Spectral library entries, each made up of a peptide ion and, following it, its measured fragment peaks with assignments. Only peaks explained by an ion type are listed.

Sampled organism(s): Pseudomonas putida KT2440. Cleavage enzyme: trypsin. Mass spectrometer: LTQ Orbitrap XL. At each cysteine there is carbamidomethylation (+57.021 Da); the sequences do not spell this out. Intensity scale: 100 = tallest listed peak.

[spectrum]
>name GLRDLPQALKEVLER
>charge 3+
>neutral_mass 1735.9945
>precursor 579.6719
mz | Abund | assignment
175.118 | 38.8 | y1
387.227 | 23.9 | y6++
390.720 | 23.6 | b7++
426.240 | 30.4 | b8++
516.310 | 27.8 | y4
555.327 | 30.4 | b5
645.355 | 100.0 | y5
773.447 | 78.1 | y6
780.431 | 6.8 | b7
851.470 | 52.1 | b8
886.526 | 24.5 | y7
939.557 | 13.3 | y8-H2O
957.563 | 24.1 | y8
964.555 | 39.2 | b9
Certainty: secure, 99%

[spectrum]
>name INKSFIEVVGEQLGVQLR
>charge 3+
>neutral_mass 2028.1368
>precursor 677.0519
mz | Abund | assignment
175.119 | 7.8 | y1
187.071 | 10.6 | internal GE
288.202 | 1.7 | y2
315.130 | 10.6 | internal GEQ
416.260 | 15.5 | y3
515.329 | 8.3 | y4
572.349 | 100.0 | y5
685.431 | 40.3 | y6
703.412 | 4.2 | b6
796.469 | 1.7 | y7-NH3
813.495 | 21.6 | y7
832.457 | 14.4 | b7
931.520 | 17.7 | b8
942.545 | 6.5 | y8
982.536 | 4.1 | y9-NH3
999.554 | 50.9 | y9
1030.583 | 1.7 | b9
1098.629 | 10.0 | y10
Certainty: secure, 99%